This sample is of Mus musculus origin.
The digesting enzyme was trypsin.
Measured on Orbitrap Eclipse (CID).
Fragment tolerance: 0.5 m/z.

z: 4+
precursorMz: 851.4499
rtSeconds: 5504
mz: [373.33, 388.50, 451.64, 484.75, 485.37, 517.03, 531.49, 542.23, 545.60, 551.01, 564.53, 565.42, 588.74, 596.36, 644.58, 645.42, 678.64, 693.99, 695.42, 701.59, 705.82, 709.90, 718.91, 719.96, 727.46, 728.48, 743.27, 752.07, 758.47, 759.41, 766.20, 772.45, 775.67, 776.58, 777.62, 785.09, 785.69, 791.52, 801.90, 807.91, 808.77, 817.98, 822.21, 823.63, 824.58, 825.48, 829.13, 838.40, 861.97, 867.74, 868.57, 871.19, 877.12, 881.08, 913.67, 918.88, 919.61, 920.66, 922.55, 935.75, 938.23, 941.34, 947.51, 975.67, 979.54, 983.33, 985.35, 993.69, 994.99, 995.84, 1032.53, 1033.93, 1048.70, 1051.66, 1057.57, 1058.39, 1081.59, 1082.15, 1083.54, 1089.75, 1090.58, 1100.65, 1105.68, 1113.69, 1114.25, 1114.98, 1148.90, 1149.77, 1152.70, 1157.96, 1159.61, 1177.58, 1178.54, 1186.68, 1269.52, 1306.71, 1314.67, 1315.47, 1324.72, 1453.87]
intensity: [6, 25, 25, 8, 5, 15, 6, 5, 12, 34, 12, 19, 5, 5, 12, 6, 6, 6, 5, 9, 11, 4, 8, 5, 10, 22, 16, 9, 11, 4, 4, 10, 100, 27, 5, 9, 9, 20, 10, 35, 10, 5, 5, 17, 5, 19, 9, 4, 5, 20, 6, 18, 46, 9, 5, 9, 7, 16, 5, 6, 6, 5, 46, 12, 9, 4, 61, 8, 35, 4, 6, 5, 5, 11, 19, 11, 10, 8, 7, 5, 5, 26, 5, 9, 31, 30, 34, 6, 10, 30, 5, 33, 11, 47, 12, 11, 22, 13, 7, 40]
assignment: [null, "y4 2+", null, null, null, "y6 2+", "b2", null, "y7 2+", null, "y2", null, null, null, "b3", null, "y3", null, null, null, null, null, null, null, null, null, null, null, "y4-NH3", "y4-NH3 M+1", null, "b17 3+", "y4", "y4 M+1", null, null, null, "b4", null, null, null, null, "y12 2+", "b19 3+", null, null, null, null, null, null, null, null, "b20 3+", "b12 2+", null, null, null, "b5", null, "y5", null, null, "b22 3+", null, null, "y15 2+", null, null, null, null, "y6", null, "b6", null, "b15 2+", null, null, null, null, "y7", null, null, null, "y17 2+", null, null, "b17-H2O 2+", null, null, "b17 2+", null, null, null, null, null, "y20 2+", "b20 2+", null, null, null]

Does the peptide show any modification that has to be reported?
Affirmative: a TMTpro tag on the N-terminus, carbamidomethylation on C20 and a TMTpro tag on K24.

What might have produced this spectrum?
[+304.2071]-IIIFEQENFQGHSHELSGPC[+57.0215]PNLK[+304.2071], 99%

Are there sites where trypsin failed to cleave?
Missed sites: 0.

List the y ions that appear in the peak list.
y2, y3, y4, y5, y6, y7, y12, y15, y17 and y20.

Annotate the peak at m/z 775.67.
At m/z 775.67 the ion is y4, which denotes the last 4 residues (PNLK), charge 1+.